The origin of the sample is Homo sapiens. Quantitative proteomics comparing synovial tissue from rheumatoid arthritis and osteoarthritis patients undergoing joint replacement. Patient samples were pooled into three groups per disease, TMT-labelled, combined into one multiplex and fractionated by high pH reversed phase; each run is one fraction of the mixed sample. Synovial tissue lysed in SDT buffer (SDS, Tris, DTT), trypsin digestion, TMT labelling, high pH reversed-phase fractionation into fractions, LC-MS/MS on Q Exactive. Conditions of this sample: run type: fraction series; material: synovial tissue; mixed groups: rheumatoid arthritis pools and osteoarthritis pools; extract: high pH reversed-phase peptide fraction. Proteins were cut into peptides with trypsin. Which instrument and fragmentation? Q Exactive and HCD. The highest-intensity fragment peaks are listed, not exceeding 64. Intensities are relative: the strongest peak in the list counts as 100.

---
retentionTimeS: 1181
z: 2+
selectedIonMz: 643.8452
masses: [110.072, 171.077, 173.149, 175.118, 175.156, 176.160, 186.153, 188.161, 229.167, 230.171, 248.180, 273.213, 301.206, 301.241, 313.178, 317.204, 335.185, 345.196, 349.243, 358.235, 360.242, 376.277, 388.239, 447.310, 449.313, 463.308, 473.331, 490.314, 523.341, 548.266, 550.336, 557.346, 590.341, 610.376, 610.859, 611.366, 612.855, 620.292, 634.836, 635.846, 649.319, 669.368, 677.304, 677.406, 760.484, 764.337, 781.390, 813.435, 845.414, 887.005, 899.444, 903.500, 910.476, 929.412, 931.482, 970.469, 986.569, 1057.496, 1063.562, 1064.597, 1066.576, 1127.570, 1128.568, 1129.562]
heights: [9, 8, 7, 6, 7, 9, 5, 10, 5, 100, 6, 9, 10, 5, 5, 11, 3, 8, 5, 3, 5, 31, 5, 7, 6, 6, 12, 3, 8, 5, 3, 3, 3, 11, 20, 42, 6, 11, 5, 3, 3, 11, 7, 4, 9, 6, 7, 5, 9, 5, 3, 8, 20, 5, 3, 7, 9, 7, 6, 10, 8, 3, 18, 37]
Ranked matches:
#1 (tmt)-SAC(cam)ESFK(tmt) [confident, 98%]
Elemental formula: C50[13C]8H93N11[15N]2O17S; Matched intensity: 32%; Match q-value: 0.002; Precursor neutral mass: 1285.676 Da; Peptide ends: one end was not made by the enzyme; Order not fixed by the main ion series: none
Fragment ions: 230.171: intact tag, 317.204: b1, 360.242: a2, 376.277: y1, 388.239: b2, 523.341: y2, 548.266: b3, 610.376: y3, 634.836: precursor-H2O^2, 677.304: b4, 764.337: b5, 899.444: y5, 970.469: y6